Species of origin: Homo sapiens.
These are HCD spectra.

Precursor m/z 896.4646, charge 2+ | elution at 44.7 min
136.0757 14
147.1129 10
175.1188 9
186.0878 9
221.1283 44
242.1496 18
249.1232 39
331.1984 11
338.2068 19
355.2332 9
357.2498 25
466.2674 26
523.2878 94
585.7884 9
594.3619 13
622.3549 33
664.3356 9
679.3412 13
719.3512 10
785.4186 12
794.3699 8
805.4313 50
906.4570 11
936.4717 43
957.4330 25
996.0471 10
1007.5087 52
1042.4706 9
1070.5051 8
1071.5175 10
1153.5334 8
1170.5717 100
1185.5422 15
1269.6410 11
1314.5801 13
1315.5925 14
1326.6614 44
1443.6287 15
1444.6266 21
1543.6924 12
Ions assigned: 147.1129 -> y1 +K; 331.1984 -> y3 +PS; 805.4313 -> y7; 936.4717 -> y8 +M; 1007.5087 -> y9 +A; 1170.5717 -> y10 +Y; 585.7884 -> y10(2+); 1269.6410 -> y11 +V; 1326.6614 -> y12 +G; 338.2068 -> b3 +[-17.0265]-QLL; 466.2674 -> b4 +Q; 523.2878 -> b5 +G; 622.3549 -> b6 +V; 785.4186 -> b7 +Y; 719.3512 -> y13-NH3(2+); 594.3619 -> a6; 186.0878 -> int(QG); 242.1496 -> int(LQ); 355.2332 -> int(LLQ); 136.0757 -> Imm-Y
Leading candidate: [-17.0265]-QLLQGVYAMGFNRPSK (prob. 0.99)
Modifications: cyclisation to pyroglutamate on the N-terminus
Calculated mass: 1790.9138 Da
Precursor mass error: +0.5 ppm
Neutral mass: 1790.915 Da
Residues the ladder does not order: Q1-L3, G10-R13, P14-S15